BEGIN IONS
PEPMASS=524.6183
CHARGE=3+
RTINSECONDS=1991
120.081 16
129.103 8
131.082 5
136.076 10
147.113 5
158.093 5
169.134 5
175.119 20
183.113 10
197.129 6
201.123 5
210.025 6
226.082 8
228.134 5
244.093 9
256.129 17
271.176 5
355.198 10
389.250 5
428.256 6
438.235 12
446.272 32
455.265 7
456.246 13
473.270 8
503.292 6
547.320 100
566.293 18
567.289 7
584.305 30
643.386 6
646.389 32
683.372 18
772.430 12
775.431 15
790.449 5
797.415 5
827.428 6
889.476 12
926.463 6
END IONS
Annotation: y1+ (175.119), y3+ (389.250), y4+ (446.272), y5+ (547.320), y6+ (646.389), y7+ (775.431), y8+ (889.476), b2+ (256.129), b3+ (355.198), b4+ (456.246), b5+ (584.305), b6+ (683.372), b7+ (797.415), b8+ (926.463), y1-NH3+ (158.093), y2-NH3+ (271.176), b4-H2O+ (438.235), b5-H2O+ (566.293), a1+ (131.082), a2+ (228.134), PV-CO internal (169.134), VT-H2O internal (183.113), PV internal (197.129), VT internal (201.123), NE-H2O internal (226.082), NE internal (244.093)
Candidate sequences:
1) [Carbamidomethyl]-TPVTQVNEVTGTLR (more likely than not)
Neutral mass: 1570.833 Da

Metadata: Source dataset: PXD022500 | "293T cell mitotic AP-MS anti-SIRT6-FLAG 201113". The sample originates from Homo sapiens. The sample: strain: HEK293T; material: cells; treatment: paclitaxel (mitotic arrest); time: mitosis; medium: DMEM with 10% fetal bovine serum; extract: anti-FLAG immunoprecipitation, in-gel digest. Protease used: trypsin. Precursors were fragmented using HCD; instrument: Q Exactive HF.